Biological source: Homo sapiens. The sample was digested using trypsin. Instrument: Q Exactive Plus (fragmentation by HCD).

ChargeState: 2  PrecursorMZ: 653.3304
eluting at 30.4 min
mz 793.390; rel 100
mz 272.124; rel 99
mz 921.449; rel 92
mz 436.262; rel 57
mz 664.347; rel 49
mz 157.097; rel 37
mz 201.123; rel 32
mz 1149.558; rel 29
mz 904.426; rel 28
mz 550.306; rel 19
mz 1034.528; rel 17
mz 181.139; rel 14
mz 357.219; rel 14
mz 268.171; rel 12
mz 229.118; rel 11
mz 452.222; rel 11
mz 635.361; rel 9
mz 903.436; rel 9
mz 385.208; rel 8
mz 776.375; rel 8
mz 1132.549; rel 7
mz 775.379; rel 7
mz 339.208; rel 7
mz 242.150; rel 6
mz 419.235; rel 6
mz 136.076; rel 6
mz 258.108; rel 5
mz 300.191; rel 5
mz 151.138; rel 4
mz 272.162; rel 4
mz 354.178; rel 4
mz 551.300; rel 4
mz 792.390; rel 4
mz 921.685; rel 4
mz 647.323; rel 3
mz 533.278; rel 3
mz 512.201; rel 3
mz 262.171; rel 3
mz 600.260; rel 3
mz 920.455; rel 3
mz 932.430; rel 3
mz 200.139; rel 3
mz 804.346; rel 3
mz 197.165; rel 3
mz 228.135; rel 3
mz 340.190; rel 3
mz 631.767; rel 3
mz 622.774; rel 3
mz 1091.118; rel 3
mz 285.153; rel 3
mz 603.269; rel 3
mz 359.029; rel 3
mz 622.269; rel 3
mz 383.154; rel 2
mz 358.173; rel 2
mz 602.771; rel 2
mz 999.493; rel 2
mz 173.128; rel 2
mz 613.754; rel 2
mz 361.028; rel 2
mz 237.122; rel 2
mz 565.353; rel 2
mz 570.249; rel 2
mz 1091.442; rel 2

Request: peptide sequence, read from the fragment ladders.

Neutral mass 1304.646 Da (precursor m/z 653.3304, 2+).

y series (read from the C-terminus; start 19.018, water plus a proton):
y1 181.139: +162.121 = R(+6.02)
y2 268.171: +87.032 = S
y3 339.208: +71.037 = A
y4 436.262: +97.054 = P
y5 550.306: +114.044 = N
y6 664.347: +114.041 = N
y7 793.390: +129.043 = E
y8 921.449: +128.059 = Q
y9 1034.528: +113.079 = L/I
y10 1149.558: +115.030 = D
End of the y ladder to MH+: 156.10 = a mass that would fit R, or G + V

We read the b series from the N-terminus, starting from a proton (1.007):
b? 157.097: +156.090 = a mass that would fit R, or G + V
b? 272.124: +115.027 = D
b? 385.208: +113.084 = L/I

So far the sequence reads (156.090 Da)DLQENNPASR[Label:13C(6)], with masses in place of the unread parts. Each L may be isoleucine.

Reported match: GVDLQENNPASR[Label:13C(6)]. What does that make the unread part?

156.090 = GV (calculated 156.090)
Total: 1304.642 Da calculated, 1304.646 Da from the precursor.

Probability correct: 99%
What each peak is: 793.390 (y7) | 272.124 (b3) | 921.449 (y8) | 436.262 (y4) | 664.347 (y6) | 157.097 (b2) | 201.123 (internal DL-CO) | 1149.558 (y10) | 904.426 (y8-NH3) | 550.306 (y5) | 1034.528 (y9) | 181.139 (y1) | 268.171 (y2) | 229.118 (internal DL) | 452.222 (y8-H2O++) | 903.436 (y8-H2O) | 385.208 (b4) | 775.379 (y7-H2O) | 339.208 (y3) | 242.150 (internal LQ) | 419.235 (y4-NH3) | 258.108 (internal QE) | 647.323 (y6-NH3) | 533.278 (y5-NH3)